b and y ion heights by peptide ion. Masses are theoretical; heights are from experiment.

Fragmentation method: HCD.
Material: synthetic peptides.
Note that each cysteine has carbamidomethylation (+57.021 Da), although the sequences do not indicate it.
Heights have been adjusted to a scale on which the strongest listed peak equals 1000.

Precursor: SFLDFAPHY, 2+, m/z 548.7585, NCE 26
Mz 182.081 int 10 assignment y1
Mz 235.108 int 720 assignment b2
Mz 319.140 int 100 assignment y2
Mz 348.192 int 100 assignment b3
Mz 416.193 int 410 assignment y3
Mz 431.708 int 80 assignment y7^2
Mz 463.219 int 90 assignment b4
Mz 487.230 int 160 assignment y4
Mz 505.243 int 40 assignment y8^2
Mz 610.287 int 20 assignment b5
Mz 634.298 int 360 assignment y5
Mz 681.324 int 50 assignment b6
Mz 749.325 int 760 assignment y6
Mz 862.409 int 1000 assignment y7

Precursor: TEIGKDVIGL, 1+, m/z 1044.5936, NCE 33
Mz 231.098 int 650 assignment b2
Mz 344.182 int 150 assignment b3
Mz 401.203 int 110 assignment b4
Mz 529.298 int 160 assignment b5
Mz 644.325 int 1000 assignment b6
Mz 701.419 int 110 assignment y7
Mz 743.393 int 700 assignment b7
Mz 814.503 int 70 assignment y8
Mz 856.477 int 250 assignment b8
Mz 913.499 int 50 assignment b9

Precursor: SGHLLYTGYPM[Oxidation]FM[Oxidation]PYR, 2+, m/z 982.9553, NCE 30
Mz 175.119 int 40 assignment y1
Mz 282.120 int 1000 assignment b3
Mz 395.204 int 710 assignment b4
Mz 435.235 int 90 assignment y3
Mz 508.288 int 400 assignment b5
Mz 671.351 int 150 assignment b6
Mz 772.399 int 60 assignment b7
Mz 829.420 int 50 assignment b8
Mz 973.427 int 80 assignment y7
Mz 992.484 int 60 assignment b9
Mz 1136.490 int 10 assignment y8
Mz 1193.512 int 50 assignment y9
Mz 1294.559 int 80 assignment y10
Mz 1457.623 int 60 assignment y11
Mz 1570.707 int 30 assignment y12

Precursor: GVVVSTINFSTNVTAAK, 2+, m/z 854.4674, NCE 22
Mz 147.113 int 80 assignment y1
Mz 218.150 int 190 assignment y2
Mz 256.166 int 440 assignment b3
Mz 289.187 int 190 assignment y3
Mz 355.234 int 330 assignment b4
Mz 390.235 int 220 assignment y4
Mz 442.266 int 140 assignment b5
Mz 543.314 int 120 assignment b6
Mz 603.346 int 30 assignment y6
Mz 656.398 int 140 assignment b7
Mz 677.354 int 50 assignment y13^2
Mz 704.394 int 30 assignment y7
Mz 726.888 int 330 assignment y14^2
Mz 770.441 int 40 assignment b8
Mz 776.422 int 120 assignment y15^2
Mz 791.426 int 380 assignment y8
Mz 917.509 int 140 assignment b9
Mz 938.494 int 290 assignment y9
Mz 1004.541 int 30 assignment b10
Mz 1052.537 int 1000 assignment y10
Mz 1165.621 int 370 assignment y11
Mz 1266.669 int 310 assignment y12
Mz 1318.700 int 140 assignment b13
Mz 1353.701 int 770 assignment y13
Mz 1419.748 int 40 assignment b14
Mz 1452.769 int 120 assignment y14
Mz 1490.785 int 40 assignment b15
Mz 1561.822 int 40 assignment b16